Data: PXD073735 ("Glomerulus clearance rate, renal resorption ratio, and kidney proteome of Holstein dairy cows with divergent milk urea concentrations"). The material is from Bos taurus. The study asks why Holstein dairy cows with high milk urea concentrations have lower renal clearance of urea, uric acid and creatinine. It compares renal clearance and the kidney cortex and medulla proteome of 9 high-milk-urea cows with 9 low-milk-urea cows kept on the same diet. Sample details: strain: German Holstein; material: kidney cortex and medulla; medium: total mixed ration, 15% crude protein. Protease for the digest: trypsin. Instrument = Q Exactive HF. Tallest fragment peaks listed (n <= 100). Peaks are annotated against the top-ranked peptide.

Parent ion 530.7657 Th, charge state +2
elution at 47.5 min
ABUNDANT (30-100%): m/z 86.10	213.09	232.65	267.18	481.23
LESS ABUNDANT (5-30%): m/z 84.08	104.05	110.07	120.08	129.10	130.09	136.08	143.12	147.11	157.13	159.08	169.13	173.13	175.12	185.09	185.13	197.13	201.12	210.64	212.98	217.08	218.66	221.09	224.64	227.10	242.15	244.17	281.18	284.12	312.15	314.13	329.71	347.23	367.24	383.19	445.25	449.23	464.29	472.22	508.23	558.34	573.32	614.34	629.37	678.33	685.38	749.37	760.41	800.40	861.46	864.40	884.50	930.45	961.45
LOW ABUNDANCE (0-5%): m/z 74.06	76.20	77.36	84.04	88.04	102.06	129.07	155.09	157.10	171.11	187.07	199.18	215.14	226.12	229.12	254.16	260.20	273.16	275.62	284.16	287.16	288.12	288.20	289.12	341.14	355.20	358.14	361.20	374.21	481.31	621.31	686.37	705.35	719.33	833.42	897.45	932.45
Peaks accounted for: 175.12 y1 +R, 361.20 y2 +W, 508.23 y3 +M[Oxidation], 621.31 y4 +L, 678.33 y5 +G, 749.37 y6 +A, 864.40 y7 +D, 961.45 y8 +P, 481.23 y8++, 197.13 b2 +VP, 312.15 b3 +D, 383.19 b4 +A, 614.34 y5-CH4SO, 685.38 y6-CH4SO, 800.40 y7-CH4SO, 897.45 y8-CH4SO, 449.23 y8-CH4SO++, 472.22 y8-H2O++, 169.13 a2, 284.16 a3, 355.20 a4, 242.15 internal-AGL, 284.12 internal-PDA, 341.14 internal-PDAG, 86.10 immonium L/I, 88.04 immonium D, 104.05 immonium M
Best hit: VPDAGLM[Oxidation]WR (high)
Mods: oxidation on M7
Elemental formula: C47H73N13O13S
Precursor error: -0.3 ppm
Share of listed intensity explained: 42%
Cleavages seen: 8 of 8
Order not fixed by the main ion series: none
Probable second peptide in the scan: LPRPPPPEMPESLK, 3+, precursor 529.96. Ions: 147.11 y1, 260.20 y2, 347.23 y3, 367.24 b3, 464.29 b4, 573.32 y5